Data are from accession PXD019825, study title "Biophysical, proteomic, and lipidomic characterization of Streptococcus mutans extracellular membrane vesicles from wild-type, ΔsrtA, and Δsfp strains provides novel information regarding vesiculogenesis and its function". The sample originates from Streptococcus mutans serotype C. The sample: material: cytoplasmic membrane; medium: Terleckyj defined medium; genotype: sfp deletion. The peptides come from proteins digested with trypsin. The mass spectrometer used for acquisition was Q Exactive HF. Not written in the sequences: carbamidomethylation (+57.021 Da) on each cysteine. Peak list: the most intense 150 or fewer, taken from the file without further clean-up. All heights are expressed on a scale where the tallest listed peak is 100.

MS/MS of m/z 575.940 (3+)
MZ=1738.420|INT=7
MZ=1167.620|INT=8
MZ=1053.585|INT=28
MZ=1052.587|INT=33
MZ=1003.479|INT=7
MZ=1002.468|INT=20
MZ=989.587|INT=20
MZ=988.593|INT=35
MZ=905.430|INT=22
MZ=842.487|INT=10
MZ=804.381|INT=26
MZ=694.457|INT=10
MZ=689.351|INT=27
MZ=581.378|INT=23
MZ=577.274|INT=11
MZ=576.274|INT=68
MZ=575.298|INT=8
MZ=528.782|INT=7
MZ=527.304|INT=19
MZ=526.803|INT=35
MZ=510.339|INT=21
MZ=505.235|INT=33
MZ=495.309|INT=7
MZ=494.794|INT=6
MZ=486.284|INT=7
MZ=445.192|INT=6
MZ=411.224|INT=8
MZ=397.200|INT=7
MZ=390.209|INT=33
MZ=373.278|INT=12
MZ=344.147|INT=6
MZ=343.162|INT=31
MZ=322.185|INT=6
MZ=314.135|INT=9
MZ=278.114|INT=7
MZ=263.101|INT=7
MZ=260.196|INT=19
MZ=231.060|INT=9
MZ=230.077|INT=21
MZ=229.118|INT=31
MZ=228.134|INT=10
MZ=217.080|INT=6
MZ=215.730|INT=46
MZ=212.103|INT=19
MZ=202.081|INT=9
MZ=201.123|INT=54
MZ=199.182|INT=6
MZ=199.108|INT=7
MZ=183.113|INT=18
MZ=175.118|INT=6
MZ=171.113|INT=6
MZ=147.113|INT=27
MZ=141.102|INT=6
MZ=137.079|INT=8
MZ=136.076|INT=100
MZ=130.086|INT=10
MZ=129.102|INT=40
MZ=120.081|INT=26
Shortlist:
#1 GGYFDLAPTDLADNTR: 99%
Modifications: none | Monoisotopic mass: 1724.8006 Da | Bonds covered: 7 of 15 | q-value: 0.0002 | Stretches of unproven order: G1-Y3, F4-P8, L11-A12, N14-T15
Fragment matches: 175.118 -> y1, 390.209 -> y3, 505.235 -> y4, 689.351 -> y6, 804.381 -> y7, 905.430 -> y8, 278.114 -> b3, 314.135 -> internal PTD, 120.081 -> imm. F, 136.076 -> imm. Y, 137.079 -> imm. Y M+1